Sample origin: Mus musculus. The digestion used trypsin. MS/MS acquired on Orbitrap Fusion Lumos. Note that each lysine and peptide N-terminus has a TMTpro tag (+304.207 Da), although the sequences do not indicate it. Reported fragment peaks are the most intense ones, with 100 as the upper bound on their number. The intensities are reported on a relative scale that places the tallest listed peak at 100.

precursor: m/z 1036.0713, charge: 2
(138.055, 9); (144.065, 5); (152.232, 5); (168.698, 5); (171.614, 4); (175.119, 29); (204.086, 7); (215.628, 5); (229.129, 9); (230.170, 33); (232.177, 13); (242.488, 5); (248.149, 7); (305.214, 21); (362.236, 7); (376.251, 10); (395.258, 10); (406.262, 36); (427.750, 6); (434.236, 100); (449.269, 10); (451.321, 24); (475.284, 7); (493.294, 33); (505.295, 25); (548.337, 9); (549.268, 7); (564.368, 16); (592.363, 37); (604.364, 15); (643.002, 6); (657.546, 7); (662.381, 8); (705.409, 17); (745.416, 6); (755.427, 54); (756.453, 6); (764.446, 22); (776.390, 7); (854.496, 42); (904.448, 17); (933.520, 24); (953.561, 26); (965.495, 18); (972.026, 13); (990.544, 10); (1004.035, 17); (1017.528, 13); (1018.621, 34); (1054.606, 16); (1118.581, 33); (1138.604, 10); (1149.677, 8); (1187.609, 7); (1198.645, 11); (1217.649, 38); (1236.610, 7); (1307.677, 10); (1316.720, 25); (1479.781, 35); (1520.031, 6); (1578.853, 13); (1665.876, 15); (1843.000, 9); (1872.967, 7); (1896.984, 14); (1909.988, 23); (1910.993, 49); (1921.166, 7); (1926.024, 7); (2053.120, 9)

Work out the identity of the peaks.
[(175.119, "y(1)"), (229.129, "y(2)-NH3"), (305.214, "cleaved tag"), (406.262, "b(1)"), (434.236, "y(4)"), (475.284, "b(2)-H2O"), (493.294, "b(2)"), (549.268, "y(5)"), (564.368, "a(3)"), (592.363, "b(3)"), (755.427, "b(4)"), (776.390, "y(7)"), (854.496, "b(5)"), (904.448, "y(8)"), (953.561, "b(6)"), (1017.528, "y(9)"), (1054.606, "b(7)"), (1118.581, "y(10)"), (1149.677, "b(8)-H2O"), (1217.649, "y(11)"), (1316.720, "y(12)"), (1479.781, "y(13)"), (1578.853, "y(14)"), (1665.876, "y(15)")]

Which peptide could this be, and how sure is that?
TSVYVVTIQNIDSTAR
Probability: 0.99

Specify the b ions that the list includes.
b1, b2, b3, b4, b5, b6 and b7.

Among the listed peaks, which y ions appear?
y1, y4, y5, y7, y8, y9, y10, y11, y12, y13, y14 and y15.

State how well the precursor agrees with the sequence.
Theoretical m/z = 1036.0714, thus error = -0.1 ppm.

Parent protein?
Cadherin-related family member 2 (Cdhr2, E9Q7P9), residues 1075 to 1090.